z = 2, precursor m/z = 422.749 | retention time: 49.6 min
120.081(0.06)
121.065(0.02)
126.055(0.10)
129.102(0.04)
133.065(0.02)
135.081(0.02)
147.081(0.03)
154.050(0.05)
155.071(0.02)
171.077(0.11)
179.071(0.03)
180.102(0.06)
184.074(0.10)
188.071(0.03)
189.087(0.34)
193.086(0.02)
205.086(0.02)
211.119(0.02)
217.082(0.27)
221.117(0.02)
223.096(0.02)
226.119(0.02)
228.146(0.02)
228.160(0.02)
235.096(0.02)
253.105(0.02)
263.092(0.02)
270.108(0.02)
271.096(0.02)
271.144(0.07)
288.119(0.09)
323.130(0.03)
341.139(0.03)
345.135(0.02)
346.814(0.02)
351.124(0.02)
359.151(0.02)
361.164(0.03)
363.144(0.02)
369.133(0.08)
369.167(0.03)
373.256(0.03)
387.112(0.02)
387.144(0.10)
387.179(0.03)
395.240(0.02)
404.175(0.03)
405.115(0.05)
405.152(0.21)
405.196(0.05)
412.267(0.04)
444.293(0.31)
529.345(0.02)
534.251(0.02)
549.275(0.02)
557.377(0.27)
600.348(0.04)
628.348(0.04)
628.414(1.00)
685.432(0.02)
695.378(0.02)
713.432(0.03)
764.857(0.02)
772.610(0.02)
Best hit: SEALARVV [firm, 99%]
Modified residues: none
Formula: C36H65N11O12
Calculated mass: 843.4814 Da
Share of listed intensity explained: 56%
Bonds covered: 5 of 7
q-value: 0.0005
Neutral mass: 843.483 Da
Order not fixed by the main ion series: S1-E2
What each peak is:
- 628.414: y6
- 189.087: a2
- 444.293: y4
- 557.377: y5
- 217.082: b2
- 288.119: b3
- 600.348: a6
- 412.267: internal ALAR
- 628.348: b6
- 373.256: y3
- 228.146: internal AR
- 270.108: b3-H2O

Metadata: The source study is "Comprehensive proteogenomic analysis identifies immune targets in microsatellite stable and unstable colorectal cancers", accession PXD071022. Taxonomy: Homo sapiens. Experimental condition: material: primary tumor tissue (large intestine); clinical group: colorectal adenocarcinoma; extract: HLA class I peptides (W6/32 immunoprecipitation). The peptides were analyzed without enzymatic digestion. Spectrometer: Orbitrap Ascend.